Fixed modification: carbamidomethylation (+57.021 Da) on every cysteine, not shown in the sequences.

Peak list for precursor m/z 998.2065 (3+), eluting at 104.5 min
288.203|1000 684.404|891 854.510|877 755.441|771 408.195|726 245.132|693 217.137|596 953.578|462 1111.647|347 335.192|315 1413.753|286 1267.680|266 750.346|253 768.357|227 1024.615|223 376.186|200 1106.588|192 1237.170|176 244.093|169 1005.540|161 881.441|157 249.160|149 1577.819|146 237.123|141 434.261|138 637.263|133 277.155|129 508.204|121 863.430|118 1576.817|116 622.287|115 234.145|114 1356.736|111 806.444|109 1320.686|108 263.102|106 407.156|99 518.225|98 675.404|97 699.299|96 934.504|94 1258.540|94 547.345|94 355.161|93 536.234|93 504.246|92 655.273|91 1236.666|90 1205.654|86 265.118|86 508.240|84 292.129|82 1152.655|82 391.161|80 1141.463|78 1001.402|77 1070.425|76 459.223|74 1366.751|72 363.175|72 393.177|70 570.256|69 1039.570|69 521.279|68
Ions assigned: 234.145 -> y2; 335.192 -> y3; 434.261 -> y4; 547.345 -> y5; 675.404 -> y6; 806.444 -> y7; 934.504 -> y8; 1005.540 -> y9; 1106.588 -> y10; 1205.654 -> y11; 1320.686 -> y12; 1236.666 -> y23++; 245.132 -> b2; 408.195 -> b3; 521.279 -> b4; 1267.680 -> b11-NH3; 217.137 -> a2; 376.186 -> int. FLD; 1237.170 -> y23++ isotope
Candidates:
#1 MIYLPVNRPISAGFLDVTAQMQLVTSK - 0.99
Explained intensity: 33%; Bonds covered: 14 of 26; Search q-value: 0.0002; Measured neutral mass: 2991.598 Da; Order not shown by the fragments: M1-I2, P5-L15, S26-K27
Apparently also in the isolation window: TYQDFLIPSSTYYGGGMSAVVAPIADIR (3+, m/z 998.16): 265.118 -> b2; 288.203 -> y2; 393.177 -> b3; 508.204 -> b4; 655.273 -> b5; 684.404 -> y6; 755.441 -> y7; 768.357 -> b6; 854.510 -> y8; 881.441 -> b7; 953.578 -> y9; 1024.615 -> y10; 1111.647 -> y11; 1356.736 -> y14; 1413.753 -> y15; 1576.817 -> y16

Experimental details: For digestion, trypsin was used. Instrument used: Q Exactive.